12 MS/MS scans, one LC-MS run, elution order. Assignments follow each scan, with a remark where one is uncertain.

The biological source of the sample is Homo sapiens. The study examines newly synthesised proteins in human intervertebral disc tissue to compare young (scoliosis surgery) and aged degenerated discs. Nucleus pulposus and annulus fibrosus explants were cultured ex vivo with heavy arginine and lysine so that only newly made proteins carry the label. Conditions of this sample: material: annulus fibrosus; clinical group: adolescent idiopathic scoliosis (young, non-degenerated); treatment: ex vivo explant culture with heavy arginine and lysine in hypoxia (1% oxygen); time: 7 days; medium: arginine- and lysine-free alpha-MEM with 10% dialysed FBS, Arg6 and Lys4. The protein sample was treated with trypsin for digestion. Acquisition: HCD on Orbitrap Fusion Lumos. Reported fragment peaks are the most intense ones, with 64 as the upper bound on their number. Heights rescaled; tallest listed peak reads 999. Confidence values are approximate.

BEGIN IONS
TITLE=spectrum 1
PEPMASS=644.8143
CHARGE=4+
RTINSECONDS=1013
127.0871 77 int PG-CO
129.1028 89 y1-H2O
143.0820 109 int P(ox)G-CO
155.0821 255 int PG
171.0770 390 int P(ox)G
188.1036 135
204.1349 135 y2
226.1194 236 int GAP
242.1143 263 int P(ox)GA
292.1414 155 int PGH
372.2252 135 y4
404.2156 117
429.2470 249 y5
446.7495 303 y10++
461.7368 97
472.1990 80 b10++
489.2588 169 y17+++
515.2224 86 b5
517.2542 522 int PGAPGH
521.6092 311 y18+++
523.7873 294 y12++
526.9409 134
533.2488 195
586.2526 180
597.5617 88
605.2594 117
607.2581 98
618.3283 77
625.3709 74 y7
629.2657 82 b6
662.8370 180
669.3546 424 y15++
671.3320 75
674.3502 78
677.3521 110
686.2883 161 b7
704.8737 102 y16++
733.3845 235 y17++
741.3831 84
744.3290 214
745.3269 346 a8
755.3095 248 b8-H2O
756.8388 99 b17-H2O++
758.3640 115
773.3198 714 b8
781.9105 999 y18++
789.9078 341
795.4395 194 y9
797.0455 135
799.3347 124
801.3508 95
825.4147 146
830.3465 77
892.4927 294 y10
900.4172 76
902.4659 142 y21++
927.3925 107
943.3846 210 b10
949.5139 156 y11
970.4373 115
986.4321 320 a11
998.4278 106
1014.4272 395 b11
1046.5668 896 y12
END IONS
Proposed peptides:
1. GDRGENGSP(ox)GAPGAPGHPGPP(ox)GPVGPAGK, 70%

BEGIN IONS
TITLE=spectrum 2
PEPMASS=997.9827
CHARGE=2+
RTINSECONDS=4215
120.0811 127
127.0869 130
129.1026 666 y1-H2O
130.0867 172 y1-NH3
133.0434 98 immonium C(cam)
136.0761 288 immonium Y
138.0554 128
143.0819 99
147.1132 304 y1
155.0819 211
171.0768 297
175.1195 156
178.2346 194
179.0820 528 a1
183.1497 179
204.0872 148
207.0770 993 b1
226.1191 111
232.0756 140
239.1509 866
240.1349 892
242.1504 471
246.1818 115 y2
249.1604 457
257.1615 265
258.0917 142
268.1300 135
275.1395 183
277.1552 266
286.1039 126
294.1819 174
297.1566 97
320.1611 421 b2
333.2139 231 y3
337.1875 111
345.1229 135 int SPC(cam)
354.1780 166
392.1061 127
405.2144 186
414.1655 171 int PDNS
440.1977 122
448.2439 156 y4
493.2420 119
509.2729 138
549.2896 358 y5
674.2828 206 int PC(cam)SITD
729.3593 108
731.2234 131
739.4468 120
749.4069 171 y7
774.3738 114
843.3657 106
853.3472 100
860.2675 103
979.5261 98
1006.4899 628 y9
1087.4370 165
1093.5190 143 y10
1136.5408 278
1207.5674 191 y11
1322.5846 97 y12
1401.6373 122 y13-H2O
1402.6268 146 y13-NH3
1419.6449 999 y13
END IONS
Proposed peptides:
1. (carb)-YIQKPDNSPC(cam)SITDSVK, 90%

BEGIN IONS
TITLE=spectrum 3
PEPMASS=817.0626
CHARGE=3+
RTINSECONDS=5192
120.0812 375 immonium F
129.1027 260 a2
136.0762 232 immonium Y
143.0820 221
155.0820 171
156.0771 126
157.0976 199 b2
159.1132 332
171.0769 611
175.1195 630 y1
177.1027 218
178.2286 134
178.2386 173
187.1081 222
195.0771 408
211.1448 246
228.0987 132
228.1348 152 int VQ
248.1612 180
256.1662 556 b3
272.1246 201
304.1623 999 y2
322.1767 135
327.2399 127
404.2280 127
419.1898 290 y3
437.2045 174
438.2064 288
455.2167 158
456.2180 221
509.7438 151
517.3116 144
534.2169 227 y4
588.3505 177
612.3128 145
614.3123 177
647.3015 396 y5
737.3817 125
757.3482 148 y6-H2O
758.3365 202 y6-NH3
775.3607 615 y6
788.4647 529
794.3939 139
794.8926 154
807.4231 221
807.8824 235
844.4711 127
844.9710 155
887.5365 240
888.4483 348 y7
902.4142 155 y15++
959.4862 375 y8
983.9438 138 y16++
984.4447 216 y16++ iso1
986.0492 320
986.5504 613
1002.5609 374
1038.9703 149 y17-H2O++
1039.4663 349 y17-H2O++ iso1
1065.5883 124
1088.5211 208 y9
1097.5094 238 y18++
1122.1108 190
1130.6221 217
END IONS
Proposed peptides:
1. VGVVQYSH(cam)EGTFEAIQLDDER, 55%
2. VGVVQYSHE(cam)GTFEAIQLDDER, 10%
The peaks do not settle the modification site.

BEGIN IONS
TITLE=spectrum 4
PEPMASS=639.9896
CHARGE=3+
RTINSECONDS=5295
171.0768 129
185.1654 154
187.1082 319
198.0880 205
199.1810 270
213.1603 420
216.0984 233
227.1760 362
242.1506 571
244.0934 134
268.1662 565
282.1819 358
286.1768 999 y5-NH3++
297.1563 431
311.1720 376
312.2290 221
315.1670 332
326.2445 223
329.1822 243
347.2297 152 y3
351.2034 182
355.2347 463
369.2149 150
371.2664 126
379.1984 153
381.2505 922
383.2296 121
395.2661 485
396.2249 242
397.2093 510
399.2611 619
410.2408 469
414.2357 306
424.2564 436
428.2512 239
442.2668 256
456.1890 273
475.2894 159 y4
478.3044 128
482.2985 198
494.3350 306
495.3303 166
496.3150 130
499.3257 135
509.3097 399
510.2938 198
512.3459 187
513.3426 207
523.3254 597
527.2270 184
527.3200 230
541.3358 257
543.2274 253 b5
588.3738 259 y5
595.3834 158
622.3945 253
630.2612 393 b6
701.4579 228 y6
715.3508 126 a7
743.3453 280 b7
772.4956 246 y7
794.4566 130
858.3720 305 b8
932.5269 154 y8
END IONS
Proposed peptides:
1. (carb)-GNRGDSIDQC(cam)ALIQSIK, 75%

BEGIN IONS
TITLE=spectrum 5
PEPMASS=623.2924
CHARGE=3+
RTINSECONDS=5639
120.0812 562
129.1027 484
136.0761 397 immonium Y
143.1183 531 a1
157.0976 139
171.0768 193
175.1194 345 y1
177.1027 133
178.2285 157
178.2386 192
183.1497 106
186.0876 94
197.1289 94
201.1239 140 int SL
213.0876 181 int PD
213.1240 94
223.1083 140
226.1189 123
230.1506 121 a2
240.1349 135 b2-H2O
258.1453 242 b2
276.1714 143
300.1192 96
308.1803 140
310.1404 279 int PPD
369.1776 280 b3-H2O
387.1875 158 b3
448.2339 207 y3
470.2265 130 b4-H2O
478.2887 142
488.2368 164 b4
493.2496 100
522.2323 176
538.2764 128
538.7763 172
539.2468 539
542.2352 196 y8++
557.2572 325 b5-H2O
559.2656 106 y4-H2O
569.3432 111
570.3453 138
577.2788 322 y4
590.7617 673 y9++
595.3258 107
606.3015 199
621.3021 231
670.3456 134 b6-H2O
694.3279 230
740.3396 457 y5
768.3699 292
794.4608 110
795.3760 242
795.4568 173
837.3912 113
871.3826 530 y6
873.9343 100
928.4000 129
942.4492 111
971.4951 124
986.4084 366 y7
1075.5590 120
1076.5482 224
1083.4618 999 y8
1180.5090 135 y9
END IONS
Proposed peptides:
1. (cam)-ISETSLPPDMYEC(cam)LR, 70%

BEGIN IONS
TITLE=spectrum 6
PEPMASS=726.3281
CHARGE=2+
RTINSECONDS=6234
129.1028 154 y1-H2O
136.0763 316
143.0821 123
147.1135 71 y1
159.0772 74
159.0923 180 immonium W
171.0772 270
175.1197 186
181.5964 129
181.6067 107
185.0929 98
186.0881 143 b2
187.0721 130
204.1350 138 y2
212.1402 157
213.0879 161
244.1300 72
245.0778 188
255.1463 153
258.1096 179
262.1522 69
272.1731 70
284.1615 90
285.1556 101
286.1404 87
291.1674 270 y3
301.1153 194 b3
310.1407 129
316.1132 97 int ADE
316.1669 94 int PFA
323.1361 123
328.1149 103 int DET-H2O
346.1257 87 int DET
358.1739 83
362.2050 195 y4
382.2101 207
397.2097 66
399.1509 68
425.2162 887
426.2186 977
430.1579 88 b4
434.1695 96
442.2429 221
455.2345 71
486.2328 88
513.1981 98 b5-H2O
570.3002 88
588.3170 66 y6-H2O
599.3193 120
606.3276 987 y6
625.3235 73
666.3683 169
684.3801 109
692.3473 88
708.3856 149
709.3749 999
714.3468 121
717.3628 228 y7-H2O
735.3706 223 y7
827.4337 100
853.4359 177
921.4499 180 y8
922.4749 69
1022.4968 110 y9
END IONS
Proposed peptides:
1. (carb)-AADETWEPFASGK, 85%

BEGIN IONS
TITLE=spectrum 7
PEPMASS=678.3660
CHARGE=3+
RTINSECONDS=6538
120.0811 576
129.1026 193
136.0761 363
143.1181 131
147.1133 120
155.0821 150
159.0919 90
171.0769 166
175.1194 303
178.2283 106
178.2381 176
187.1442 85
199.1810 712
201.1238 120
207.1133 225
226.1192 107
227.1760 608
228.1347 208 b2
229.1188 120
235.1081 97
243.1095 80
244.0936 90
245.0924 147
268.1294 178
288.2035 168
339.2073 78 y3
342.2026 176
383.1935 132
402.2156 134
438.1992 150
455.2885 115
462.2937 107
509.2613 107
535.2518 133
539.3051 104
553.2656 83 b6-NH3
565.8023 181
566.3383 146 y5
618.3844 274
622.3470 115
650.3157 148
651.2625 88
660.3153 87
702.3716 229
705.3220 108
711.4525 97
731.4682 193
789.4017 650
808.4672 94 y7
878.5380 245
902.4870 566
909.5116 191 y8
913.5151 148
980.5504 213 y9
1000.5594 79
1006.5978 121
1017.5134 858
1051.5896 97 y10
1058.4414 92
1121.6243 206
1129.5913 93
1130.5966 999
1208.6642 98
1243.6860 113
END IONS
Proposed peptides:
1. LNEAAAGLNQAATELVQASR(+6), 90%

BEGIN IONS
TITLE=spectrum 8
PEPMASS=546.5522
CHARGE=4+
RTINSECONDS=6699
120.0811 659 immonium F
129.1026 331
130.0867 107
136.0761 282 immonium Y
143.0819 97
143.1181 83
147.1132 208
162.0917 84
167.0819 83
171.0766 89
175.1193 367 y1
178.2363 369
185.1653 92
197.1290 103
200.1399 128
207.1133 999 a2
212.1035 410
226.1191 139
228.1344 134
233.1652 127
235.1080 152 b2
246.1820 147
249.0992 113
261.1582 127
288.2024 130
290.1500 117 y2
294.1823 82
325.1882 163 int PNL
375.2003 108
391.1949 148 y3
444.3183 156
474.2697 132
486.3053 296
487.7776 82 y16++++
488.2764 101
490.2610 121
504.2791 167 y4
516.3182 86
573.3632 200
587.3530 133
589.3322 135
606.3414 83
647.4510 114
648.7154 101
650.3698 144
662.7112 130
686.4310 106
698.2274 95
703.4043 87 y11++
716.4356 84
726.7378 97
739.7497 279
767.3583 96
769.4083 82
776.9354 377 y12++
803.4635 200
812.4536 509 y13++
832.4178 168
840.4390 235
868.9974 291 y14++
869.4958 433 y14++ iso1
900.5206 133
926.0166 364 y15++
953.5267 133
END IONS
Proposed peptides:
1. SFPNLAFIRLNYNKLTDR as its M+1 isotope, 99%

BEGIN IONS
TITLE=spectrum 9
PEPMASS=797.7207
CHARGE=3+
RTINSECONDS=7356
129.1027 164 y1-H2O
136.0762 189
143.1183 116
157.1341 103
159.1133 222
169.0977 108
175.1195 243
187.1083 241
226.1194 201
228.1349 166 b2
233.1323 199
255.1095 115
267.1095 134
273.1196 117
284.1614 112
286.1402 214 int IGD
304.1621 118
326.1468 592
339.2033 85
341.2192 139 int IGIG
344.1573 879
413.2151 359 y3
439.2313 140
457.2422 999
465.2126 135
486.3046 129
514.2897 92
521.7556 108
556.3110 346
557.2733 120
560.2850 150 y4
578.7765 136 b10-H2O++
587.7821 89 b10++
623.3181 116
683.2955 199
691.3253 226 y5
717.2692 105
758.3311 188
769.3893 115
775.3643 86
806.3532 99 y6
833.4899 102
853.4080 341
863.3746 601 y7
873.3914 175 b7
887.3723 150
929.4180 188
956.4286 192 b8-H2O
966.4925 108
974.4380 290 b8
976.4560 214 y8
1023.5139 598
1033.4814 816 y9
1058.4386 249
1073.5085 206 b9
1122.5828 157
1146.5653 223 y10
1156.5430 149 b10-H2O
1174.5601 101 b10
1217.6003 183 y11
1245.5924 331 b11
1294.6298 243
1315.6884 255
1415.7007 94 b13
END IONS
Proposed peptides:
1. (carb)-ALC(cam)DRDVTVTAIGIGDMFHEK, 65%

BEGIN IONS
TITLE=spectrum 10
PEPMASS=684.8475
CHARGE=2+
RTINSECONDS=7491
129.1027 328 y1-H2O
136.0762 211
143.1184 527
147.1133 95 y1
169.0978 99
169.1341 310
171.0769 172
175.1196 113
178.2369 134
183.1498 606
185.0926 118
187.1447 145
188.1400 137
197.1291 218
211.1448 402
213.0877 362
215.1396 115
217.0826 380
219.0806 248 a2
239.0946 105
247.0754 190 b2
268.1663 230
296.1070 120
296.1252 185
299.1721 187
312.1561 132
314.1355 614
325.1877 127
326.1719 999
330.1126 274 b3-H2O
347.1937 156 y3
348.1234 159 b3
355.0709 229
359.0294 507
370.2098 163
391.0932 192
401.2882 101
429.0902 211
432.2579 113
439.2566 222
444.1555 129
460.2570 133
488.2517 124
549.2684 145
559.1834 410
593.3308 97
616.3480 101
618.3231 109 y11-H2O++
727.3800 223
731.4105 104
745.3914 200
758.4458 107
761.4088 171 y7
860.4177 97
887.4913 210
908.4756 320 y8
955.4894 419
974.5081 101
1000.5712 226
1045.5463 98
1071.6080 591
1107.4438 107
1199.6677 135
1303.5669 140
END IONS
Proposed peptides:
1. N(deam)MTLFSDLVAEK, 35%

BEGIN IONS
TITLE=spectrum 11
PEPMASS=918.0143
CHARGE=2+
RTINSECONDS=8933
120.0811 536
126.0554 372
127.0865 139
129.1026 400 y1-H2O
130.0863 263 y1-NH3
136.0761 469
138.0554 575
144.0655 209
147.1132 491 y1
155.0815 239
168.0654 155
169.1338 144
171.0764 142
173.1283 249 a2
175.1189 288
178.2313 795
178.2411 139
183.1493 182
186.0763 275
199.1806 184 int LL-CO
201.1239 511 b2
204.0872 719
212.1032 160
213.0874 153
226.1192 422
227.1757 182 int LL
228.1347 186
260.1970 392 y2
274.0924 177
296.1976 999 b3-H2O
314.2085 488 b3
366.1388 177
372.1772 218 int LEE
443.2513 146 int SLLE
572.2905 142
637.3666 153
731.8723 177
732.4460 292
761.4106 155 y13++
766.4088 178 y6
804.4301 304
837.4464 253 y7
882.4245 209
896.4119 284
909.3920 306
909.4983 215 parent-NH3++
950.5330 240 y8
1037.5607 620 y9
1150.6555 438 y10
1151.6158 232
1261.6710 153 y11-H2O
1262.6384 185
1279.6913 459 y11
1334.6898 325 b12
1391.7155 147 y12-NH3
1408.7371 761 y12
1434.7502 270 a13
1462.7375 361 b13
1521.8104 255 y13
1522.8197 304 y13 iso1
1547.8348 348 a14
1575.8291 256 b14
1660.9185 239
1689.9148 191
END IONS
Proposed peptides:
1. LSLLEELSLAENQLLK + a sodium ion in place of a proton (+21.982 Da) (site open), 90%

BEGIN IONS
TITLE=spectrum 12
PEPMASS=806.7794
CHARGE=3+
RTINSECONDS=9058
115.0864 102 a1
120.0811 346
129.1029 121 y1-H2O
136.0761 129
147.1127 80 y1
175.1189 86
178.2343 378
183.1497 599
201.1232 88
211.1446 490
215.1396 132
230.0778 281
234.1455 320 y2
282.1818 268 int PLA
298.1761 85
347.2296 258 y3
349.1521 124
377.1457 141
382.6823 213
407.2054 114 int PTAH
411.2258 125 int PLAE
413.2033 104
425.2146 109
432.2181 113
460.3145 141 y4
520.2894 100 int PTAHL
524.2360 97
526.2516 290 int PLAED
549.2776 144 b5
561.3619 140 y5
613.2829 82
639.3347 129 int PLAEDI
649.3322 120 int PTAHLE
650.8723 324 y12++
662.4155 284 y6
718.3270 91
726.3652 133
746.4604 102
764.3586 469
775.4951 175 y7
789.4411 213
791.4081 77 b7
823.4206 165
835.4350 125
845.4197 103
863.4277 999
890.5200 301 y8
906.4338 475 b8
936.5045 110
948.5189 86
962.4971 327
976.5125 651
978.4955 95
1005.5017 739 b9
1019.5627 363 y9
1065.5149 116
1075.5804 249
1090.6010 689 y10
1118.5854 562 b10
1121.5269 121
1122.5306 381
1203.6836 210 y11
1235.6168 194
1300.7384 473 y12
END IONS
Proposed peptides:
1. (carb)-VPTAHLEDVLPLAEDITTILSK, 65%